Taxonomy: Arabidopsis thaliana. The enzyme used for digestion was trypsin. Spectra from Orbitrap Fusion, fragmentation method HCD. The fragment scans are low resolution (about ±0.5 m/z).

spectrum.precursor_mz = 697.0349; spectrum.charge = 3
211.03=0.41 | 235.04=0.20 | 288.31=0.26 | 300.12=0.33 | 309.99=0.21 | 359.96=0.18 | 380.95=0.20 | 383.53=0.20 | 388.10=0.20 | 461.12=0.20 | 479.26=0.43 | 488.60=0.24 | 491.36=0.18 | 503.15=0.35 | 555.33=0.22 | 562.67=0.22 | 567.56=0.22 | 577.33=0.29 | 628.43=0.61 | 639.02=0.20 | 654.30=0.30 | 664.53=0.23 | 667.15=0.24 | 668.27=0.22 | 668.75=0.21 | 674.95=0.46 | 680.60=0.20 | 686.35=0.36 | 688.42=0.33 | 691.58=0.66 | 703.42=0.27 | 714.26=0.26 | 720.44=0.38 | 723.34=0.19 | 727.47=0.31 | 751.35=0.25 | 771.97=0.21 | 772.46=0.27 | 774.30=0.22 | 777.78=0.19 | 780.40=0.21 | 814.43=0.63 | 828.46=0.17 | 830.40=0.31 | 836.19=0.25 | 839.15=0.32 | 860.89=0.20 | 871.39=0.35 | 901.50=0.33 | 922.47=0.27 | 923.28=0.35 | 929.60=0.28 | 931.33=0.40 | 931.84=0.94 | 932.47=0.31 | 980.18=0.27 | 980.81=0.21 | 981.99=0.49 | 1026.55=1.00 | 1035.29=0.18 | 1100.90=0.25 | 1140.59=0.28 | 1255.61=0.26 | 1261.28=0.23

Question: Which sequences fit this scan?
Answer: KVSFEDKDNPDSVLNLLR - secure

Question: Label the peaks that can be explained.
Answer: y2+ (288.31); y5+ (628.43); y6+ (727.47); y7+ or y14++ (814.43); b16++ (901.50); y16-H2O++ (922.47); y8+ (929.60); y16++ (931.84); y9+ (1026.55); y10+ (1140.59); y11+ (1255.61)

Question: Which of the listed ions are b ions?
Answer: b16.

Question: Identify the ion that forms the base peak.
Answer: The peak at m/z 1026.55 comes from y9+, that is, the last 9 residues (PDSVLNLLR), charge 1+.

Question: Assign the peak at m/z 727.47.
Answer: At m/z 727.47 the ion is y6+, which denotes the last 6 residues (VLNLLR), charge 1+.